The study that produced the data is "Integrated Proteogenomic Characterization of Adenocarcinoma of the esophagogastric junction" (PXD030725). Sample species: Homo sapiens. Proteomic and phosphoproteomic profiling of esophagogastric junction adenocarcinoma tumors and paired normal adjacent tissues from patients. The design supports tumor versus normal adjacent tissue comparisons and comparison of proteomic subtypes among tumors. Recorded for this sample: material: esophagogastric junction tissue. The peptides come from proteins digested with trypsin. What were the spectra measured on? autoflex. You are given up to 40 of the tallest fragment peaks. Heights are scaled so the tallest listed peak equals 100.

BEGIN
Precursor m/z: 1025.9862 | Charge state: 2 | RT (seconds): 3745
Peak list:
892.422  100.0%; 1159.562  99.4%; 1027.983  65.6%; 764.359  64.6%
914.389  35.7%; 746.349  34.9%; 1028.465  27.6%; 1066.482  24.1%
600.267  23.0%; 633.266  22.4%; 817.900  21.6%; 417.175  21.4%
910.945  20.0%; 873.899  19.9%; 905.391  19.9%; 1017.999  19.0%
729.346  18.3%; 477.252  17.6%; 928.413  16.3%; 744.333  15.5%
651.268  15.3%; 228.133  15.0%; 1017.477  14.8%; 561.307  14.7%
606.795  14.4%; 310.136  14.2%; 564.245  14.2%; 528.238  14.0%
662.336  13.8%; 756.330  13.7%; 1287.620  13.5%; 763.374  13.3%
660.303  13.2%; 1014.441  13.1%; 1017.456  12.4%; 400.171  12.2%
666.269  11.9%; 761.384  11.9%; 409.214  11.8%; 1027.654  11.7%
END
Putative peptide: ETWFSLQPVDSNSEVQGK (probable, 90%)
PTMs: none
Chemical formula: C90H135N23O32
Monoisotopic mass: 2049.9643 Da
Mass error: -3.2 ppm
Explained intensity: 51%
Cleavages seen: 7 of 17
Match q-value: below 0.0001
Source protein: Ras GTPase-activating protein 2 (RASA2, Q15283)
Stretches of unproven order: E1-T2, P8-S11, N12-K18
Fragment assignments: b7 (892.42), y11 (1159.56), b6 (764.36), b6-H2O (746.35), int. PVDSNS (600.27), b5-H2O (633.27), y15(2+) (817.90), b3 (417.18), y16(2+) (910.95), b5 (651.27), int. VQ (228.13), precursor-NH3(2+) (1017.48), b4 (564.25), y12 (1287.62), y7 (761.38)